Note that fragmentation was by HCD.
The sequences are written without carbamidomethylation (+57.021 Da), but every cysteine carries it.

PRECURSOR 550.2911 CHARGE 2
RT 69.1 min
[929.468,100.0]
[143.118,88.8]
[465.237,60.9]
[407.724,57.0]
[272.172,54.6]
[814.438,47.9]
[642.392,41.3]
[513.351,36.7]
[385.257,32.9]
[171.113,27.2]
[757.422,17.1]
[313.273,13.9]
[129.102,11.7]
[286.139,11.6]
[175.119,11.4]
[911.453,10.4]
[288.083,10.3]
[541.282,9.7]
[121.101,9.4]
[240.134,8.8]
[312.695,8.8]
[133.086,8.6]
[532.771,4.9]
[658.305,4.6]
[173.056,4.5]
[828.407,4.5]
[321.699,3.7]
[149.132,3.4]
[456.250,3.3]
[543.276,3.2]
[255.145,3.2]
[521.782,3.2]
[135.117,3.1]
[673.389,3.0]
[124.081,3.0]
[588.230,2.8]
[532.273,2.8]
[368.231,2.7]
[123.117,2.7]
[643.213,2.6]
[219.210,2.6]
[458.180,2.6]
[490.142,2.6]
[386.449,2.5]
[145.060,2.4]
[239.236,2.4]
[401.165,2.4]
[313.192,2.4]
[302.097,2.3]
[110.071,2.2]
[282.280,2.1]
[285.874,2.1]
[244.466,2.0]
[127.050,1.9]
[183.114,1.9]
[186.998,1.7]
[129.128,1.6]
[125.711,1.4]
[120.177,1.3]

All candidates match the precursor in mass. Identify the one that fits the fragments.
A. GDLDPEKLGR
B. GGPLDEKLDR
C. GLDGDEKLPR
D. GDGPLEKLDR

C; GLDGDEKLPR.

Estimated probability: 99%
Fragment annotation: 175.119: y1, 272.172: y2, 385.257: y3, 513.351: y4, 642.392: y5, 321.699: y5++, 757.422: y6, 814.438: y7, 407.724: y7++, 929.468: y8, 465.237: y8++, 521.782: y9++, 171.113: b2, 286.139: b3, 828.407: b8, 255.145: y2-NH3, 368.231: y3-NH3, 312.695: y5-H2O++, 911.453: y8-H2O, 143.118: a2, 541.282: prec-H2O++, 145.060: internal DG-CO, 173.056: internal DG, 288.083: internal DGD, 302.097: internal GDE, 401.165: internal LDGD